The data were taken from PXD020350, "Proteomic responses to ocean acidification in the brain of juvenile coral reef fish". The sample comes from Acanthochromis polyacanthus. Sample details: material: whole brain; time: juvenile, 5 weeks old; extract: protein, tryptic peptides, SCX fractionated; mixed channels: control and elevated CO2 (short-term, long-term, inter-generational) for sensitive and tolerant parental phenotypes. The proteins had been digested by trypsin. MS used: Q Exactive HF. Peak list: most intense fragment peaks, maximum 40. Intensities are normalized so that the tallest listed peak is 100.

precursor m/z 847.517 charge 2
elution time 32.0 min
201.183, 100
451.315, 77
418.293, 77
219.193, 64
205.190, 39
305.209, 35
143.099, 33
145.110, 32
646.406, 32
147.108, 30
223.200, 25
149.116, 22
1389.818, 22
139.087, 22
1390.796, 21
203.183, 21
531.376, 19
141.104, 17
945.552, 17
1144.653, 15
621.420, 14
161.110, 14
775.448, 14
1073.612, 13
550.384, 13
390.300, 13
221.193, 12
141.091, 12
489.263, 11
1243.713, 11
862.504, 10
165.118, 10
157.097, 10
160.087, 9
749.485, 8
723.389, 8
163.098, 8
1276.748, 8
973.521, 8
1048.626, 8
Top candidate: (itraq8)-LLDEAVQAVK(itraq8)
Reliability: 0.99
Modified residues: an iTRAQ 8-plex tag on the N-terminus and an iTRAQ 8-plex tag on K10
Elemental formula: C62[13C]14H132N18[15N]2O22
Bond coverage: 8 of 9
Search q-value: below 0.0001
Observed mass: 1693.019 Da
Order not fixed by the main ion series: A5-V6
Fragment annotation:
201.183, 100 [?]
451.315, 77 [y1]
418.293, 77 [b1]
219.193, 64 [?]
205.190, 39 [?]
305.209, 35 [cleaved tag]
143.099, 33 [?]
145.110, 32 [?]
646.406, 32 [b3]
147.108, 30 [?]
223.200, 25 [?]
149.116, 22 [?]
1389.818, 22 [?]
139.087, 22 [?]
1390.796, 21 [?]
203.183, 21 [?]
531.376, 19 [b2]
141.104, 17 [?]
945.552, 17 [b6]
1144.653, 15 [b8]
621.420, 14 [y3]
161.110, 14 [?]
775.448, 14 [b4]
1073.612, 13 [b7]
550.384, 13 [y2]
390.300, 13 [a1]
221.193, 12 [?]
141.091, 12 [?]
489.263, 11 [?]
1243.713, 11 [b9]
862.504, 10 [?]
165.118, 10 [?]
157.097, 10 [?]
160.087, 9 [?]
749.485, 8 [y4]
723.389, 8 [?]
163.098, 8 [?]
1276.748, 8 [y9]
973.521, 8 [?]
1048.626, 8 [y7]